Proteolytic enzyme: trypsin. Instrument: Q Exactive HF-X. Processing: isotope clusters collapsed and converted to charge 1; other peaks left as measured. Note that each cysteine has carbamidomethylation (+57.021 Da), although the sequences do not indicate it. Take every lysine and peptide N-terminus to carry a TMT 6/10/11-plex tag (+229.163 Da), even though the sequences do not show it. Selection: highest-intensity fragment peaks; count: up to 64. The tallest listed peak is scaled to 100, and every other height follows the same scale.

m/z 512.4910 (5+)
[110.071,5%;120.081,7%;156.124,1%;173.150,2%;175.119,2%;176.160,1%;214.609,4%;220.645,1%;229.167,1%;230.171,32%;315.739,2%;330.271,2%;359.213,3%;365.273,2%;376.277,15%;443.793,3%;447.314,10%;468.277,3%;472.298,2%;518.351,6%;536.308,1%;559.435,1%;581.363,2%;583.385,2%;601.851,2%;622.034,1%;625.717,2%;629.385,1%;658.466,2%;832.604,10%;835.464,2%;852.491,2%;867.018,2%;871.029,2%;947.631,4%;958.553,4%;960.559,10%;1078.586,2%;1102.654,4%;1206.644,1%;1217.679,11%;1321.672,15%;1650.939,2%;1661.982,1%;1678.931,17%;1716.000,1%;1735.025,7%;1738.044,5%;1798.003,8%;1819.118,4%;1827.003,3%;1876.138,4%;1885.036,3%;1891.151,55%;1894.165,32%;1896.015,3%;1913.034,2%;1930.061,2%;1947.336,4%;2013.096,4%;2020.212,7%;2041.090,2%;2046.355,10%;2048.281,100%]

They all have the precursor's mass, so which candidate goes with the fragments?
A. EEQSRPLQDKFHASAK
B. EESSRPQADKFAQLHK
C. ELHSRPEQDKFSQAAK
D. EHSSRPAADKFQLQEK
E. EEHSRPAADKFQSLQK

C; ELHSRPEQDKFSQAAK.

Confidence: secure, 99%
Labelled peaks: immonium H = 110.071; immonium F = 120.081; intact tag = 230.171; b1 = 359.213; y1 = 376.277; y2 = 447.314; b2 = 472.298; y3 = 518.351; a3 = 581.363; y4-17 = 629.385; b5-17 = 835.464; b5 = 852.491; b7 = 1078.586; b8 = 1206.644; b9 = 1321.672; a10 = 1650.939; b10 = 1678.931; a12 = 1885.036; b12-17 = 1896.015; b12 = 1913.034; a13 = 2013.096; b13 = 2041.090